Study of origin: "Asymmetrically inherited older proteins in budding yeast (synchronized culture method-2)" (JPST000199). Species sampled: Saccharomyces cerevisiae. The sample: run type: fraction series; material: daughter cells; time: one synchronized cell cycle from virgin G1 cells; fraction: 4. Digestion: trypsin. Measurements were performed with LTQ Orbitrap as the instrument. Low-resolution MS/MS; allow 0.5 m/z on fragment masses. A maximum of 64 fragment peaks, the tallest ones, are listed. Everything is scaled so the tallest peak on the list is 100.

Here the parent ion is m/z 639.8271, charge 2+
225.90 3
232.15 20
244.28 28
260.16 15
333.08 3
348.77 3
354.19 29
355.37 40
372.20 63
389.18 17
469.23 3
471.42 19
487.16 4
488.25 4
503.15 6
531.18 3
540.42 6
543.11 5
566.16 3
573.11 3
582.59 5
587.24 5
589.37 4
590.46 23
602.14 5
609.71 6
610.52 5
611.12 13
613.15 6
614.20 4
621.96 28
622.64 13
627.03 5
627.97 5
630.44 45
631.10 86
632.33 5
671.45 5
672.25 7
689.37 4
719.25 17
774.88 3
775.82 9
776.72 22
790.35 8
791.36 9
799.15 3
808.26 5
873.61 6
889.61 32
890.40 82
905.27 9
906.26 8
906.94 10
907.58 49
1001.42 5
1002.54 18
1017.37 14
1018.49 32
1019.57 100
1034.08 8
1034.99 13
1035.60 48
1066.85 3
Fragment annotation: 1019.57 is y9, 631.10 is precursor-H2O^2, 890.40 is y8, 590.46 is y5, 232.15 is a2, 1002.54 is y9-NH3, 389.18 is b3, 260.16 is b2, 672.25 is b6-NH3, 503.15 is b4, 873.61 is y8-NH3, 689.37 is b6
Peptide: C(+57.02)VENGELVQPK(+6.02) - 99%
Explained intensity: 36%
Bonds covered: 4 of 10
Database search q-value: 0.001
Protein match: Histone H1 (HHO1, P53551)
Location: 231-241
Stretches of unproven order: C1-V2, G5-E6, L7-K11